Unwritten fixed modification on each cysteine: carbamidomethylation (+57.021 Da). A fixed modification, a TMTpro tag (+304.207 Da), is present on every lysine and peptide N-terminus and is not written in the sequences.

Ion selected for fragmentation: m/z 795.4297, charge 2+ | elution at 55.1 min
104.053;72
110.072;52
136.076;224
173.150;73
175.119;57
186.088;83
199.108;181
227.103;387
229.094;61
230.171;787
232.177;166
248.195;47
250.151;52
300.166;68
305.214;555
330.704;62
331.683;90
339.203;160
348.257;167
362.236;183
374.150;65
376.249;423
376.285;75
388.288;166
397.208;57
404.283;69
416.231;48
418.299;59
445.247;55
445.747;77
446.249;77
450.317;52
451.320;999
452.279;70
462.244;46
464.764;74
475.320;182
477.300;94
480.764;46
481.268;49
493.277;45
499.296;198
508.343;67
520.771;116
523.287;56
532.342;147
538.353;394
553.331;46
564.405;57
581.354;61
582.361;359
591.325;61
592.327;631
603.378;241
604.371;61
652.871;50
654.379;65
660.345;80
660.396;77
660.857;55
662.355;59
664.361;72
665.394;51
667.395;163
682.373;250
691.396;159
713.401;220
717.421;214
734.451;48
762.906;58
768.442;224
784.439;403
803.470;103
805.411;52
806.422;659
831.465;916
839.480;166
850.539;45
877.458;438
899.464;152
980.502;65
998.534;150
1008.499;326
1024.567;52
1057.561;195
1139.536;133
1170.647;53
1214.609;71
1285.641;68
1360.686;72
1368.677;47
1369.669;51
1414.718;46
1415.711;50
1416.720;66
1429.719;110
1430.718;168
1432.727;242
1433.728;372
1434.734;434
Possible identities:
- ATDVDAMMK	99%
Modified residues: only the fixed ones
Monoisotopic mass: 1588.8450 Da
Error: -0.1 ppm
Bond coverage: 8 of 8
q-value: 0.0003
Precursor neutral mass: 1588.845 Da
Peak assignments:
451.320	y1
582.361	y2
713.401	y3
784.439	y4
899.464	y5
998.534	y6
1214.609	y8
376.249	b1
477.300	b2
592.327	b3
691.396	b4
806.422	b5
877.458	b6
1008.499	b7
1139.536	b8
348.257	a1
980.502	a7
104.053	immonium M
305.214	intact tag

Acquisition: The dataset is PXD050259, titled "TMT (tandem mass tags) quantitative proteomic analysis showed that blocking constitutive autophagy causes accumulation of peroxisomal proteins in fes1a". The sample is from Arabidopsis thaliana. Digestion: trypsin. For these measurements the instrument was Q Exactive HF and fragmentation was done by HCD.